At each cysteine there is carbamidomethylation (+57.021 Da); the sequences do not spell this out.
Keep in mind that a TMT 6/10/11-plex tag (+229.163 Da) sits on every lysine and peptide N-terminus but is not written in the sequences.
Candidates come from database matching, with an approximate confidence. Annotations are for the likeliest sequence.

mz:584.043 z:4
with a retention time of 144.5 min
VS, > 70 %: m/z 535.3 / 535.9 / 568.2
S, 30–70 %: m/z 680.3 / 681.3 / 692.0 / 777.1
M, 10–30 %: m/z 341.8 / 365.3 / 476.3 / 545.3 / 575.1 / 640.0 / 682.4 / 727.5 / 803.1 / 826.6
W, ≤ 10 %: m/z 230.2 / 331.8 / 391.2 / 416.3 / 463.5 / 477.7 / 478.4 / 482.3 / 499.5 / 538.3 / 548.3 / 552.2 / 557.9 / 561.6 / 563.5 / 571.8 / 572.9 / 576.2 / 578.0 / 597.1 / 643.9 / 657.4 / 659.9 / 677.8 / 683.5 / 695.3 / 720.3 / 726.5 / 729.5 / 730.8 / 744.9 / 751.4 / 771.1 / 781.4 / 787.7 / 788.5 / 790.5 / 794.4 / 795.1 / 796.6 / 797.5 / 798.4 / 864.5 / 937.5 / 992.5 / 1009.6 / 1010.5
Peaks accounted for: 416.3 y(3) +IQR, 545.3 y(4) +E, 341.8 y(5)++ +H, 781.4 y(6) +V, 476.3 y(8)++ +AV, 803.1 y(13)++, 535.9 y(13)+++, 729.5 b(4), 365.3 b(4)++, 692.0 b(9)++, 727.5 b(10)++ +A, 777.1 b(11)++ +V, 826.6 b(12)++ +V, 640.0 b(14)+++ +HE
Rank 1: DRLDMPYM(+15.99)DAVVHEIQR
ID confidence: 55%
Close rivals: DRLDM(+15.99)PYMDAVVHEIQR [45%]
Positional isomers that this scan does not fully resolve.
From protein: Cytochrome P450 2E1 (Cyp2e1, P05182)
Location: 343-359
Species: Rattus norvegicus
Neutral mass: 2332.143 Da

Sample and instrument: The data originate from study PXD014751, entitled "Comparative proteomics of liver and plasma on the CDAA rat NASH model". The sample analysed here came from Rattus norvegicus. Sample details: strain: Han Wistar (RjHan:WI); time: 12 weeks on diet; diet: CDAA and CSAA animals mixed in one TMT plex. Proteins were subjected to digestion with trypsin. Spectra were acquired by CID fragmentation; the instrument was Orbitrap Fusion Lumos. MS2 resolution: low (0.5 m/z tolerance).